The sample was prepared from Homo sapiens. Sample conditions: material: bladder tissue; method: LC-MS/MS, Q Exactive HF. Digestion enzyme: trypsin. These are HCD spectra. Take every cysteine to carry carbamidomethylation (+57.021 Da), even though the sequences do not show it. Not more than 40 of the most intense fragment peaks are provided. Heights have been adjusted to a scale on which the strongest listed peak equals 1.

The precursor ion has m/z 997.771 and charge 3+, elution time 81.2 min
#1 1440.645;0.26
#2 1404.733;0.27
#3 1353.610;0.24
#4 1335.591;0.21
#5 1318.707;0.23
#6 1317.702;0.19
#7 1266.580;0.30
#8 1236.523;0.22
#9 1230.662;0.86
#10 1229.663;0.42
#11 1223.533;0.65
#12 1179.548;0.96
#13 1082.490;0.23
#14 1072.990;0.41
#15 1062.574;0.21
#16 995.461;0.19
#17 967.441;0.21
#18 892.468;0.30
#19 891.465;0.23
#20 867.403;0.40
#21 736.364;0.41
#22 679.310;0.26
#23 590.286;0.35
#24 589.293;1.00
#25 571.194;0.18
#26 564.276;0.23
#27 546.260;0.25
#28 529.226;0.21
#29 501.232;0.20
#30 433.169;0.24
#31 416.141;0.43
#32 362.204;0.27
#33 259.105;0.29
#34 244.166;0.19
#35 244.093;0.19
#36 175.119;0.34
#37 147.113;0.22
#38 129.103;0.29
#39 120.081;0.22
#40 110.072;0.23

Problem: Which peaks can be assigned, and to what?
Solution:
- 175.12: y1 +R
- 589.29: y4 +PWM
- 736.36: y5 +F
- 867.40: y6 +M
- 995.46: y7 +Q
- 1082.49: y8 +S
- 1179.55: y9 +P
- 1266.58: y10 +S
- 1353.61: y11 +S
- 1440.65: y12 +S
- 1072.99: y18^2+
- 1223.53: y21^2+ +GED
- 433.17: b5
- 1335.59: y11-H2O
- 244.09: b3-H2O
- 416.14: b5-NH3
- 529.23: b6-NH3
- 259.11: internal SGN
- 110.07: immonium H
- 120.08: immonium F

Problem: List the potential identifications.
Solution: SSSGNIGEDPDHLNQSSSPSQMFPWMR (0.99)
Likely interfering peptide: EANNCSSPAGILVDAMSQK (2+), giving y1 147.11, y3 362.20, y6 679.31, y8 891.47, y12 1229.66